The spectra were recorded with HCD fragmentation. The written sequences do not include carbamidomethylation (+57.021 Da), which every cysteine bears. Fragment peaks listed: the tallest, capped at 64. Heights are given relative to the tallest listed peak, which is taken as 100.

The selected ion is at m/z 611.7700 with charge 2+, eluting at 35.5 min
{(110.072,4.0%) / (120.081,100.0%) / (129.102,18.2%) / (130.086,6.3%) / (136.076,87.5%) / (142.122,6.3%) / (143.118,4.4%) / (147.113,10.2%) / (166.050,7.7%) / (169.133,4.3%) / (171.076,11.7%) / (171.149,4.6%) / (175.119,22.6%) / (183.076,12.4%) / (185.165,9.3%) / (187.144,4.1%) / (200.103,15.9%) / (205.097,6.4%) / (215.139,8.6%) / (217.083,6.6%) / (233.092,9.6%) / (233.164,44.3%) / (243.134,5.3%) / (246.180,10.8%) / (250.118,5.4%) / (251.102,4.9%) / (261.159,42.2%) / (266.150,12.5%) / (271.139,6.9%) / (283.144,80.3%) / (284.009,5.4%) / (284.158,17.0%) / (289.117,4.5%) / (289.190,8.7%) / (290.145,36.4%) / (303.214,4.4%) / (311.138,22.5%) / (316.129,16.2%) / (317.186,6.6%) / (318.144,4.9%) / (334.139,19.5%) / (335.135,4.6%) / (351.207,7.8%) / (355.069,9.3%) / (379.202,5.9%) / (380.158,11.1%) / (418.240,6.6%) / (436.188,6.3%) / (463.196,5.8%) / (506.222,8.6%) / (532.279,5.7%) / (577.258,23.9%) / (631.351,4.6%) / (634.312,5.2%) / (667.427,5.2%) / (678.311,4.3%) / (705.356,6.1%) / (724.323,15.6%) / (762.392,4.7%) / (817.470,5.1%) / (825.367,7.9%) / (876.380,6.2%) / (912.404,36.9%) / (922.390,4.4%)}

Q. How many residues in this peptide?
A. 10 residues.

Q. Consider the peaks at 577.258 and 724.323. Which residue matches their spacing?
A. The two peaks differ by 147.065; this matches phenylalanine (F), residue mass 147.068.

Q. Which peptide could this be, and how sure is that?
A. FYSTFATDDR
Match probability: 99%

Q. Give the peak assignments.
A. {"Imm-F": 120.081, "Imm-Y": 136.076, "y1": 175.119, "internal TD": 217.083, "internal YS-H2O": 233.092, "internal YS": 251.102, "a2": 283.144, "y2": 290.145, "b2": 311.138, "b3-H2O": 380.158, "y4": 506.222, "y5": 577.258, "y6": 724.323, "y7": 825.367, "y8": 912.404}

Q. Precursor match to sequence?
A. The theoretical value, m/z 611.7724, yields a relative error of -3.9 ppm.

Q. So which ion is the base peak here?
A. The signal at m/z 120.081 corresponds to Imm-F, namely the immonium ion of phenylalanine.

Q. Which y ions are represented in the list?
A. y1, y2, y4, y5, y6, y7 and y8.